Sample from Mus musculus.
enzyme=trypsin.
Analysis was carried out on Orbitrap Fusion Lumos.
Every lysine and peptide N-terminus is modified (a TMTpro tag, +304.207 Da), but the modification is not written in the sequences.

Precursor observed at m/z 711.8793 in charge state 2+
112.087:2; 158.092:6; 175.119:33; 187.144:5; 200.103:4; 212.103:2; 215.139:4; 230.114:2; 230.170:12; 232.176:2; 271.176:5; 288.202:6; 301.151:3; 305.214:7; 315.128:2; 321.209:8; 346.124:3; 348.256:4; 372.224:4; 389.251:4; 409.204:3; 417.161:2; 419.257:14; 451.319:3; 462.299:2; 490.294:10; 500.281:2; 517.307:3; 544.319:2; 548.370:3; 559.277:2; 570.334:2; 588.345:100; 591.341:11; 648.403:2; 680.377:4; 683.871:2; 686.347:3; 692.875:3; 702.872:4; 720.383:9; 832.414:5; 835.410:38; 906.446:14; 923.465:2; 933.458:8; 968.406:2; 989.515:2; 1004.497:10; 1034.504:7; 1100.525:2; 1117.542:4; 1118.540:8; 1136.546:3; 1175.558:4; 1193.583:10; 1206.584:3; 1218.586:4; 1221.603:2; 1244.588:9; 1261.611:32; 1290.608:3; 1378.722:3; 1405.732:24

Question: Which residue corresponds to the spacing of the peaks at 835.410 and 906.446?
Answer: Difference 71.036, in line with alanine (A) (residue mass 71.037).

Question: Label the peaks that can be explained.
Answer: R-NH3 immonium at 112.087; y1-NH3 at 158.092; y1 at 175.119; int. TL-CO at 187.144; int. AQ at 200.103; int. QT-H2O at 212.103; int. TL at 215.139; int. QT at 230.114; y2-NH3 at 271.176; y2 at 288.202; int. AQT at 301.151; whole tag at 305.214; int. DAQ at 315.128; int. TED at 346.124; y3-NH3 at 372.224; y3 at 389.251; int. ATED at 417.161; b1 at 419.257; a2 at 462.299; b2 at 490.294; y4-NH3 at 500.281; y4 at 517.307; y5-H2O at 570.334; y5 at 588.345; b3 at 591.341; y6-NH3 at 686.347; parent-H2O^2 at 702.872; b4 at 720.383; y7 at 832.414; b5 at 835.410; b6 at 906.446; y8 at 933.458; y9 at 1004.497; b7 at 1034.504; b8-H2O at 1117.542

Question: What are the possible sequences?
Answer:
1) NATEDAQTLR	0.99

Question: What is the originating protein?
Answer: Annexin A4 (Anxa4, P97429), residues 15 to 24.

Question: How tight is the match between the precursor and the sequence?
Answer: Calculated m/z: 711.8790; error: +0.4 ppm.

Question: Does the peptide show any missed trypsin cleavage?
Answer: Missed cleavages: none.

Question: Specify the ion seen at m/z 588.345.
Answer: That's y5 at m/z 588.345, in other words the last 5 residues (AQTLR), charge 1+.